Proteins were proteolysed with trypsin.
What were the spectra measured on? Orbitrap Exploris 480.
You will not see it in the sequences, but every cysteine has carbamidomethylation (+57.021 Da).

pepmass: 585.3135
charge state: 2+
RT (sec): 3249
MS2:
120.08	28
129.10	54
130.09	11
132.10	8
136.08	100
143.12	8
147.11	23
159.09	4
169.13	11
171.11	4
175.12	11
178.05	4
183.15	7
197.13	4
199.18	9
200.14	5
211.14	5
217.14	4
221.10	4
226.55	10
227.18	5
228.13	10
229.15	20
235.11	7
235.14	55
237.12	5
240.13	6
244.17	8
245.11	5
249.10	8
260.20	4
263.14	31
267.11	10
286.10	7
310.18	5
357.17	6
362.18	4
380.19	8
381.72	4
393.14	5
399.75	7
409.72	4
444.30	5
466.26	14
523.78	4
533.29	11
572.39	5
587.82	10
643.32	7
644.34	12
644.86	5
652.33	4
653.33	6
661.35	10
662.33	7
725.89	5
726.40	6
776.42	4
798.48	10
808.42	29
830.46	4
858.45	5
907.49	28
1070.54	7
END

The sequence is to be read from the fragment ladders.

Since the precursor at m/z 585.3135 has charge 2+, its neutral mass is 1168.612 Da.

Series: y; read from: C-terminus; start: water plus a proton (19.018):
y1 147.11: +128.09 = K
y 533.29: +386.18 = an unassigned stretch
y 661.35: +128.06 = Q
y 808.42: +147.07 = F
y 907.49: +99.07 = V
y 1070.54: +163.05 = Y
Taking the last y ion from MH+ leaves 99.08 = V

Sequence with mass gaps: VYVFQ[386.18]K.

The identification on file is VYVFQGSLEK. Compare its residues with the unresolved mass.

386.18 Da is GSLE, whose residues add up to 386.180.
Total: 1168.613 Da calculated, 1168.612 Da from the precursor.

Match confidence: near certain
Interpreted peaks:
* 136.08 = Y immonium
* 235.14 = a2
* 129.10 = y1-H2O
* 263.14 = b2
* 808.42 = y7
* 907.49 = y8
* 120.08 = F immonium
* 147.11 = y1
* 533.29 = y5
* 130.09 = y1-NH3
* 661.35 = y6
* 1070.54 = y9
Further peaks fit a co-eluting peptide: EHLIFTTDPEKGVLR (3+, m/z 585.65): y1 175.12, b2 267.11, b3 380.19, y4 444.30, y5 572.39, y7 798.48